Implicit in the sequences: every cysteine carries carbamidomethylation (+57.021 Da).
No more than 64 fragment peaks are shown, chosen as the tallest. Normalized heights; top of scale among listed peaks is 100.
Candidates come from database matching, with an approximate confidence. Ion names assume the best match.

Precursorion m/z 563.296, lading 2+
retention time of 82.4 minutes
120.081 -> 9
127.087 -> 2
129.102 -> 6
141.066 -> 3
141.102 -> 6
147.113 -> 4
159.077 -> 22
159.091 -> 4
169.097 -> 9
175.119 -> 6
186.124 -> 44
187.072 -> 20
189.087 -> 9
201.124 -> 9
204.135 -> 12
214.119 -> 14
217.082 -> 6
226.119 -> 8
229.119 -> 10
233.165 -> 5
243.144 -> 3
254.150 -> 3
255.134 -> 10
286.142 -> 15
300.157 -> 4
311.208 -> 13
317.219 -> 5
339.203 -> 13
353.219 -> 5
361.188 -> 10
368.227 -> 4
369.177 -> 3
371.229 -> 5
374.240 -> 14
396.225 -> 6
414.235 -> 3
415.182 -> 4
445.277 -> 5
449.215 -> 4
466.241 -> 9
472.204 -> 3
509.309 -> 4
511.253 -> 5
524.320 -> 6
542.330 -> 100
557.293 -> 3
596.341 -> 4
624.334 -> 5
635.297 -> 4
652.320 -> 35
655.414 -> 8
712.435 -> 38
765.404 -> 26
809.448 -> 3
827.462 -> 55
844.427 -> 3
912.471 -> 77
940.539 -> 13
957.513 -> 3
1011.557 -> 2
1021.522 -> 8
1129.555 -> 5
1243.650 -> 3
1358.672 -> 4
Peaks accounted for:
912.471 → y6
186.124 → a2
652.320 → y4
765.404 → y5
214.119 → b2
361.188 → b3
466.241 → y3
120.081 → Imm-F
175.119 → y1
159.091 → Imm-W
635.297 → y4-NH3
449.215 → y3-NH3
Matches: {"NVFIWYQR": "99%"}
Mods: none | Elemental formula: C55H76N14O12 | Theoretical neutral mass: 1124.5767 Da | Cleavages seen: 5 of 7

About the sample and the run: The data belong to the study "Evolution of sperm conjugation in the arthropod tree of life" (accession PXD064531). The sample: organism: Cuerna striata; material: spermatostyles (pooled from several males); extract: SDS-PAGE gel slice, in-gel tryptic digest; fraction: gel slice 3. Enzyme used for proteolysis: trypsin. The mass spectrometer was Orbitrap Fusion Lumos.